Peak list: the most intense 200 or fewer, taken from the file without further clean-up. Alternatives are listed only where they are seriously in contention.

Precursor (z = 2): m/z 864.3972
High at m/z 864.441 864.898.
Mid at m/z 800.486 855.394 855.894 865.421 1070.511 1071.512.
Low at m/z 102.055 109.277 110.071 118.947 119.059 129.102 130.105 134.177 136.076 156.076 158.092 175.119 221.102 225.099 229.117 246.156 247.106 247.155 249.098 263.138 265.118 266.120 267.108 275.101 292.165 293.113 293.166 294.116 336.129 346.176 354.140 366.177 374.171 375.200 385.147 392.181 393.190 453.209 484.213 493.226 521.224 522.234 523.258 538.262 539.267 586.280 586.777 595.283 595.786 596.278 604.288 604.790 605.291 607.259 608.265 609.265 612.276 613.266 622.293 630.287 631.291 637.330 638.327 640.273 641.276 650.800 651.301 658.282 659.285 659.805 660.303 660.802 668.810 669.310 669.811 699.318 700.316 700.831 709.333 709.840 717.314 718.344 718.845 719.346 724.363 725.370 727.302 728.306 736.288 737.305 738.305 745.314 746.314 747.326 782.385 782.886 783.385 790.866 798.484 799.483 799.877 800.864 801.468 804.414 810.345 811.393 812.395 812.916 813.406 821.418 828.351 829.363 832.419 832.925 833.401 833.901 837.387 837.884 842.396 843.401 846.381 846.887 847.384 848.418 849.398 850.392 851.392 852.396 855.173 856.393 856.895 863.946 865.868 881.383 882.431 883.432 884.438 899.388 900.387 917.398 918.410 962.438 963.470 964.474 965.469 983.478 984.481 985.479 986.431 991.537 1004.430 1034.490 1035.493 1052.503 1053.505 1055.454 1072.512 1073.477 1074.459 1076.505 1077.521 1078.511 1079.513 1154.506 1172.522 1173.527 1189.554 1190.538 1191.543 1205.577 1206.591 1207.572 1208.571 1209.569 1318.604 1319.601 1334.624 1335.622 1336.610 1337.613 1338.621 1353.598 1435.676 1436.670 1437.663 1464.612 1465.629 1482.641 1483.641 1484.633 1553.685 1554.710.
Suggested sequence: EYVEHSTASSVYEAR, firm
Molecular formula: C74H110N20O28
Calculated mass: 1726.7798 Da
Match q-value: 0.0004
Neutral mass: 1726.780 Da
Peak annotations: 855.894 (precursor-H2O++ M+1), 855.394 (precursor-H2O++), 1070.511 (y10+), 1071.512 (y10+ M+1), 856.393 (precursor-H2O++ M+2), 604.288 (y11++), 983.478 (y9+), 1207.572 (y11+), 604.790 (y11++ M+1), 293.113 (b2+), 110.071 (imm(H)), 1208.571 (y11+ M+1), 246.156 (y2+), 1336.610 (y12+), 718.344 (y13++), 811.393 (y7+), 882.431 (y8+), 658.282 (b5+), 984.481 (y9+ M+1), 668.810 (y12++), 265.118 (a2+), 1436.670 (y13+ M+1), 718.845 (y13++ M+1), 745.314 (b6+), 175.119 (y1+), 630.287 (a5+), 1337.613 (y12+ M+1), 669.310 (y12++ M+1), 595.283 (y11-H2O++), 392.181 (b3+), 883.432 (y8+ M+1), 659.805 (y12-H2O++), 812.395 (y7+ M+1), 1435.676 (y13+), 1072.512 (y10+ M+2), 267.108 (internal EH), 724.363 (y6+), 538.262 (y4+), 660.303 (y12-H2O++ M+1), 374.171 (b3-H2O+), 595.786 (y11-H2O++ M+1), 605.291 (y11++ M+2), 799.877 (y14++), 640.273 (b5-H2O+), 659.285 (b5+ M+1), 1209.569 (y11+ M+2), 521.224 (b4+), 828.351 (b7-H2O+), 719.346 (y13++ M+2), 856.895 (precursor-H2O++ M+3), 1437.663 (y13+ M+2), 136.076 (imm(Y)), 746.314 (b6+ M+1), 727.302 (b6-H2O+), 225.099 (internal HS), 229.117 (internal VE), 631.291 (a5+ M+1), 899.388 (b8-H2O+), 1482.641 (b13+), 375.200 (y3+), 1190.538 (b11+), 1338.621 (y12+ M+2), 1483.641 (b13+ M+1), 985.479 (y9+ M+2), 275.101 (b2-H2O+), 637.330 (y5+), 1052.503 (y10-H2O+), 1172.522 (b11-H2O+), 725.370 (y6+ M+1), 709.333 (y13-H2O++), 669.811 (y12++ M+2), 294.116 (b2+ M+1), 917.398 (b8+), 366.177 (internal VEH), 641.276 (b5-H2O+ M+1), 1189.554 (y11-H2O+), 249.098 (internal EH-H2O), 1318.604 (y12-H2O+), 709.840 (y13-H2O++ M+1), 1053.505 (y10-H2O+ M+1), 1173.527 (b11-H2O+ M+1), 660.802 (y12-H2O++ M+2), 1191.543 (b11+ M+1), 790.866 (y14-H2O++), 539.267 (y4+ M+1), 1353.598 (b12+), 102.055 (a1+), 1319.601 (y12-H2O+ M+1), 354.140 (internal EHS), 900.387 (b8-H2O+ M+1), 1004.430 (b9+), 728.306 (b6-H2O+ M+1), 1553.685 (b14+), 263.138 (internal YV), 453.209 (internal VEHS), 158.092 (y1-NH3+), 884.438 (y8+ M+2), 493.226 (a4+), 336.129 (internal EHS-H2O), 1484.633 (b13+ M+2), 266.120 (a2+ M+1)

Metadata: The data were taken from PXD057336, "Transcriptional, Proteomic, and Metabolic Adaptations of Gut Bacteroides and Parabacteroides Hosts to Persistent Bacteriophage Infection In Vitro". The protease used was trypsin. Mass spectrometer: Orbitrap Exploris 480. Fragmentation method: HCD.